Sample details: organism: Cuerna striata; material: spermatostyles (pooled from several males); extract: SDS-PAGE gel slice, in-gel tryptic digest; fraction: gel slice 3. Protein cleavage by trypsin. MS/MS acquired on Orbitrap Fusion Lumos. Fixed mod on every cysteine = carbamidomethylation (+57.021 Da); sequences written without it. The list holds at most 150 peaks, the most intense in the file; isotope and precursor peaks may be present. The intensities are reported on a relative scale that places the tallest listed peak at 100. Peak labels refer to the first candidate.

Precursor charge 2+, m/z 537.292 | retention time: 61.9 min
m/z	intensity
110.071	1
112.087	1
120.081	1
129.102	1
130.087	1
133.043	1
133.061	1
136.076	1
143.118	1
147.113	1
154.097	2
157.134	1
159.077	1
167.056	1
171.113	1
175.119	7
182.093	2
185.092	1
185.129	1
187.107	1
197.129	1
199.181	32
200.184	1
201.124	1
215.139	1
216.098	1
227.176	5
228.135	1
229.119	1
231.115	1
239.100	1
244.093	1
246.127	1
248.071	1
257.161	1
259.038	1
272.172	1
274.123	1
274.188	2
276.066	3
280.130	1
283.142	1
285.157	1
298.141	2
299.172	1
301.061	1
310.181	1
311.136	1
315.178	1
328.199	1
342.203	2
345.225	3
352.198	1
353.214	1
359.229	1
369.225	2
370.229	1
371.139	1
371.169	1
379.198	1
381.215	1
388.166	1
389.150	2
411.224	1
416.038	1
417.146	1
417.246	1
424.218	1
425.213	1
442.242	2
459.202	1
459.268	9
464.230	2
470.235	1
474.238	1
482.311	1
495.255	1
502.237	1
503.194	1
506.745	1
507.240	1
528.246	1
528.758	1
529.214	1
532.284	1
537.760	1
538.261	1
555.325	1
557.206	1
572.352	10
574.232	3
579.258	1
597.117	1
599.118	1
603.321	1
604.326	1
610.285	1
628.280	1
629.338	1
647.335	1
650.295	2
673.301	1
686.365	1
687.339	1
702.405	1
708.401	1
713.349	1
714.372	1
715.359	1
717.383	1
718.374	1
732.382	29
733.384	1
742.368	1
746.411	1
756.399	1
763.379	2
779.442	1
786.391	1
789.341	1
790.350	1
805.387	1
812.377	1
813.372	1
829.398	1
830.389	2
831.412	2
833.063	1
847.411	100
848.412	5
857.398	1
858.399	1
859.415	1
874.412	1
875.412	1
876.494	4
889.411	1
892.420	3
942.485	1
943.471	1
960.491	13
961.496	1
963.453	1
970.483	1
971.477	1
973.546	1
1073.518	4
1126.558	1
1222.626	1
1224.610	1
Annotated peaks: y1 (175.119), y2 (274.188), y3 (345.225), y4 (459.268), y5 (572.352), y6 (732.382), y7 (847.411), y8 (960.491), b2 (227.176), b3 (342.203), b4 (502.237), y2-NH3 (257.161), y3-NH3 (328.199), y4-NH3 (442.242), y5-NH3 (555.325), y6-NH3 (715.359), y7-H2O (829.398), y7-NH3 (830.389), y8-H2O (942.485), y8-NH3 (943.471), a2 (199.181), a4 (474.238), int AV-CO (143.118), int AV (171.113), int ID-CO (201.124), int LN (228.135), int ID (229.119), int CL-CO (246.127), int DC-CO (248.071), int CL (274.123), int DC (276.066), int NAV (285.157), int LNA (299.172), int CLN (388.166), int IDC (389.150), int CLNA (459.202), int DCLN (503.194), immonium R-NH3 (112.087), immonium C(cam) (133.043), a2 M+1 (200.184), y6 M+1 (733.384), y7 M+1 (848.412), y8 M+1 (961.496)
Candidate sequences:
* LIDCLNAVR | 99%
Mods: only the fixed ones | Formula: C45H80N14O14S | Theoretical neutral mass: 1072.5699 Da | Bonds covered: 8 of 8 | Order not fixed by the main ion series: none